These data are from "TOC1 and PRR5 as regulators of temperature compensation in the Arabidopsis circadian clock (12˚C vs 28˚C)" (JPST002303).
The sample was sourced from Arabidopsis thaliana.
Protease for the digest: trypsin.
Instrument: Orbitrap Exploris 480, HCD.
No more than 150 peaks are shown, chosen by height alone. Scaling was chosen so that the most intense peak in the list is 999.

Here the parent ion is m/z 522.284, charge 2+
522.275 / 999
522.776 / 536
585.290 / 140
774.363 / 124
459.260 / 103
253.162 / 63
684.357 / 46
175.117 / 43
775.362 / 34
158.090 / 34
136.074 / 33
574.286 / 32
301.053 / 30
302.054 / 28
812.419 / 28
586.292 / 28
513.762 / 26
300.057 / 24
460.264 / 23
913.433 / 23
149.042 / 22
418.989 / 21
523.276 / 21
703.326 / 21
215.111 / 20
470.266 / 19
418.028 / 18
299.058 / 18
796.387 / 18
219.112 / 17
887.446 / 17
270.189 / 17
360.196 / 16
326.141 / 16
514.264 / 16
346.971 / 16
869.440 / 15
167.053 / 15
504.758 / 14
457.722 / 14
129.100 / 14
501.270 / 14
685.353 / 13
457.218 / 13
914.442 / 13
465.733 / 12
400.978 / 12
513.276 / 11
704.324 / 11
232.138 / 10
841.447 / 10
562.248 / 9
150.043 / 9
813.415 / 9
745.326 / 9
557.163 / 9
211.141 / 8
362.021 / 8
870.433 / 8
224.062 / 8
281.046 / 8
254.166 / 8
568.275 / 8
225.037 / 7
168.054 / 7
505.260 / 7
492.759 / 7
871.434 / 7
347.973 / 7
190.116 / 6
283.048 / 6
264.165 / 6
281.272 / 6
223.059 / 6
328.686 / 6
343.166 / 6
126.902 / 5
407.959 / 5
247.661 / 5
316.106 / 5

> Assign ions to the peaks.
y1 175.117; y2 232.138; y3 360.196; y4 459.260; y5 574.286; y6 703.326; y7 774.363; y8^2 465.733; b2 270.189; b4 470.266; b5 585.290; b6 684.357; b7 812.419; b8 869.440; y1-NH3 158.090; y2-NH3 215.111; y3-NH3 343.166; y8-NH3 913.433; y8-NH3^2 457.218; b2-NH3 253.162; parent-H2O^2 513.276; parent-NH3^2 513.762; parent^2 522.275; b2-NH3 isotope 254.166; y8-NH3^2 isotope 457.722; y4 isotope 460.264; parent-NH3^2 isotope 514.264; parent^2 isotope 522.776; parent^2 2nd isotope 523.276; b5 isotope 586.292; y6 isotope 704.324; y7 isotope 775.362; b7 isotope 813.415; y8-NH3 isotope 914.442

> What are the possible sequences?
  LRAEDVQGR [0.99]

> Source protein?
Small ribosomal subunit protein eS1z (RPS3AA, Q9CAV0), residues 86 to 94 (shared; other genes: 1).

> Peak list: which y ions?
y1, y2, y3, y4, y5, y6, y7 and y8.